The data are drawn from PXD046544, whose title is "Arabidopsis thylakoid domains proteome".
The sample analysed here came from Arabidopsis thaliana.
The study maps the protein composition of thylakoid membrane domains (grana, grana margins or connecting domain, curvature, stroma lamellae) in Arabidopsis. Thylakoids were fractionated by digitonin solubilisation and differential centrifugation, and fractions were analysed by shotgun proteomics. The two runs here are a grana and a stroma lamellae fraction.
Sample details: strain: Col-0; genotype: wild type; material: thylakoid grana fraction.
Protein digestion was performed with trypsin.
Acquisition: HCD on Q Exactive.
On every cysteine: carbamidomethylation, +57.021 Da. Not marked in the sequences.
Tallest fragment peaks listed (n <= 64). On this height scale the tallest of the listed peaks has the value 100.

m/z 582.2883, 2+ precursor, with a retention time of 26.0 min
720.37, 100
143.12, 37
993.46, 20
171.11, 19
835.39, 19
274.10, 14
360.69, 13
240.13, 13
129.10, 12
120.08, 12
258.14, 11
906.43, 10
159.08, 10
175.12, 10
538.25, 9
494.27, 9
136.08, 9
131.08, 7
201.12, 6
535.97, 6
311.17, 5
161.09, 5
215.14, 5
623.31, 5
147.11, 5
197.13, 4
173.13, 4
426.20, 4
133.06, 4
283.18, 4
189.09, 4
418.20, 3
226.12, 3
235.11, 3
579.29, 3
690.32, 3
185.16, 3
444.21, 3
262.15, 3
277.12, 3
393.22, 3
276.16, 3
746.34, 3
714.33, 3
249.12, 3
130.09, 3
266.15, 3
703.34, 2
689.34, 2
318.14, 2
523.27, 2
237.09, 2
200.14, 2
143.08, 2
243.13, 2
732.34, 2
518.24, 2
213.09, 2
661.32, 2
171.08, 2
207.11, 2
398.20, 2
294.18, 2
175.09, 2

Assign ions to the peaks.
y1: 175.12
y3: 393.22
y4: 494.27
y5: 623.31
y6: 720.37
y6++: 360.69
y7: 835.39
y7++: 418.20
y8: 906.43
y9: 993.46
b2: 171.11
b3: 258.14
b5: 444.21
y6-NH3: 703.34
b3-H2O: 240.13
b4-H2O: 311.17
b5-H2O: 426.20
a2: 143.12
int(SA-CO): 131.08
int(SA): 159.08
int(LS-CO): 173.13
int(LS): 201.12
int(DP): 213.09
int(TF): 249.12
int(SAD): 274.10
immonium F: 120.08

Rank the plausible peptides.
* GLSADPETFAR | 99%

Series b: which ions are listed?
b2, b3 and b5.

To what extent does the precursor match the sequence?
theoretical_mz=582.2882; error=+0.2 ppm.

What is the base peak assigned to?
The ion y6 accounts for m/z 720.37: the last 6 residues (PETFAR), charge 1+.